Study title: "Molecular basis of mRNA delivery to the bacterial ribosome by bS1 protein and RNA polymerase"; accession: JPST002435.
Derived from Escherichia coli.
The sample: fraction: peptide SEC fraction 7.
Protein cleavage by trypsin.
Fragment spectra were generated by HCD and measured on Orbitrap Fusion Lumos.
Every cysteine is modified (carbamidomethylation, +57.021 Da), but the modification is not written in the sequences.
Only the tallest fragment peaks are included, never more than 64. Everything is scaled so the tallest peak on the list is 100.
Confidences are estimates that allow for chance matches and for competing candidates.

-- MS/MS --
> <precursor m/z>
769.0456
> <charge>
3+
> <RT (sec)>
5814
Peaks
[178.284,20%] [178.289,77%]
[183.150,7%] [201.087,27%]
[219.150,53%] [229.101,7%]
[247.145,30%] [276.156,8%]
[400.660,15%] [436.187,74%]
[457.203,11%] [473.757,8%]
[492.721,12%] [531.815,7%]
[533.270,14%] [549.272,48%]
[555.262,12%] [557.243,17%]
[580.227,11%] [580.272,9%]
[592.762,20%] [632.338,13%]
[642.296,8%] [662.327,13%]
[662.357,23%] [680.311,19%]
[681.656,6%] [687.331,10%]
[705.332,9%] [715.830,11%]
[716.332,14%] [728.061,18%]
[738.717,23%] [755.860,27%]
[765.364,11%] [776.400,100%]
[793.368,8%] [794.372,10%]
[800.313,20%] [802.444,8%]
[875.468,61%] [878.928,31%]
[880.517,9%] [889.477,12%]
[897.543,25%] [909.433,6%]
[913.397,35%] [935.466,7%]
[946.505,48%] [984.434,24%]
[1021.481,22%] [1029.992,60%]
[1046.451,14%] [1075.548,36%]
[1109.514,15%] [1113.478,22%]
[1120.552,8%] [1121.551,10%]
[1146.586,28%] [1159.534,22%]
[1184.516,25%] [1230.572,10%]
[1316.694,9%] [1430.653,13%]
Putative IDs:
* FVPMFGM[+15.9949]YGLAEAVNLLCEK [55%]
* FVPM[+15.9949]FGMYGLAEAVNLLCEK [45%]
Protein: Uncharacterized protein YjjI (yjjI, P37342)
Residues: 313-332
Taxon: Escherichia coli
Precursor neutral mass: 2304.115 Da
What each peak is under the best match:
AE internal 201.087
a_2 219.150
PM internal 229.101
b_2 247.145
y_2 276.156
y_3 436.187
y_8++ 473.757
y_4 549.272
PMFGM[+15.9949] internal 580.227
y_5 662.357
y_6 776.400
y_7 875.468
y_8 946.505
y_18-NH3++ 1021.481
y_18++ 1029.992
b_9 1046.451
y_9 1075.548
y_10 1146.586
b_10 1159.534
b_11 1230.572
y_12 1316.694
b_13 1430.653
Another precursor seems to contribute: HEIISEAEAEVAEIQEQFQSGLVTAGER, 4+, precursor 768.38. Ions: y_5 533.270, y_6 632.338, y_8 802.444, y_9 889.477, b_8 909.433, b_10 1109.514